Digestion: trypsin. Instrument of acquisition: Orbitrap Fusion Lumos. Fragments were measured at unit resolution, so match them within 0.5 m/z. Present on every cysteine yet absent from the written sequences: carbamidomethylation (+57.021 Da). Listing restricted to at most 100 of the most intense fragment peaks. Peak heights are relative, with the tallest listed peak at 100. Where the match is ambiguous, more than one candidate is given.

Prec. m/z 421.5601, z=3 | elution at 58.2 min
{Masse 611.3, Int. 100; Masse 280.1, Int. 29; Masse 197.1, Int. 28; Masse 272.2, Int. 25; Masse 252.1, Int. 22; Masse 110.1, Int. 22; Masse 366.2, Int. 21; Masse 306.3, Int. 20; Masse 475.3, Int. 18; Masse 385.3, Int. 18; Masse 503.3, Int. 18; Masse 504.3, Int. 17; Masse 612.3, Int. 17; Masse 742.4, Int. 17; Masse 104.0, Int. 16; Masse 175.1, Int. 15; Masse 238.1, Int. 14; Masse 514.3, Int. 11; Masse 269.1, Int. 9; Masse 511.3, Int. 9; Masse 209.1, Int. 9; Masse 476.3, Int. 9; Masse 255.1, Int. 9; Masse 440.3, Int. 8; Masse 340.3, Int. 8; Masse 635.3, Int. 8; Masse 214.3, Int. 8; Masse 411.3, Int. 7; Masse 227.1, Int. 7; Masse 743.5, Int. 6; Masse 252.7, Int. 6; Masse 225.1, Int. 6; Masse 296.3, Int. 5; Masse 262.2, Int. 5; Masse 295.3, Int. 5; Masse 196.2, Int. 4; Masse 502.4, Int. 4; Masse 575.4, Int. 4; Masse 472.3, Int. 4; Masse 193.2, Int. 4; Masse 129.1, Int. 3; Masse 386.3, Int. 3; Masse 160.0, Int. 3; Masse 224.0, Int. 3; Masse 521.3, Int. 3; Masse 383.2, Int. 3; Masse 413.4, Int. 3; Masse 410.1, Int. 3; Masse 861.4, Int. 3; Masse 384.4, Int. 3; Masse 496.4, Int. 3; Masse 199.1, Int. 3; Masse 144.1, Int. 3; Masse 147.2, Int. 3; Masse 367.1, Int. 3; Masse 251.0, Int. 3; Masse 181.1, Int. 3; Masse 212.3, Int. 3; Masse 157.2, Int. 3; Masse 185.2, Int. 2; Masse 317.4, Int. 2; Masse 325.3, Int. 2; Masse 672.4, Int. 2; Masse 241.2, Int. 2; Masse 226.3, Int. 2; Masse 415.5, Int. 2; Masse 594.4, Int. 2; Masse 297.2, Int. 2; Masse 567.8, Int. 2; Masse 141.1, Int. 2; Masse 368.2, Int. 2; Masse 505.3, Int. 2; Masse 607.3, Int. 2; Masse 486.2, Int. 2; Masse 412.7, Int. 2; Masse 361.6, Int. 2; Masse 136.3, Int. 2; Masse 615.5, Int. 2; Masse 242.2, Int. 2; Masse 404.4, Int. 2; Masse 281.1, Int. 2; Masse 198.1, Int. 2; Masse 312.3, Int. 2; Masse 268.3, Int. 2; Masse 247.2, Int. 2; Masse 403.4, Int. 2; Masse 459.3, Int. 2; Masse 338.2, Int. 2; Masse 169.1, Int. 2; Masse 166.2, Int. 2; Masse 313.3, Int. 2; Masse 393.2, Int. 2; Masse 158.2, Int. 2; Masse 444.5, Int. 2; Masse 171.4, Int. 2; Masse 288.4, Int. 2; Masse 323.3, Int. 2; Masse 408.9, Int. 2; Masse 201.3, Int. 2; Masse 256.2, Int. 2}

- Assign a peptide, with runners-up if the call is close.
  QLAAHMPEIPR
Confidence in the match: firm, 99%
Other contenders: none in contention

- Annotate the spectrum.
  y1 175.1 | y2 272.2 | y3 385.3 | y4 514.3 | y5 611.3 | y5^2+ 306.3 | y6 742.4 | y7^2+ 440.3 | y9^2+ 511.3 | y10^2+ 567.8 | b5 521.3 | y2-NH3 255.1 | b2-NH3 225.1 | b5-H2O 503.3 | b5-H2O^2+ 252.1 | b4-H2O or b7-H2O^2+ 366.2 | immonium M 104.0 | immonium H 110.1 | y3 M+1 386.3 | y5 M+1 612.3 | y6 M+1 743.5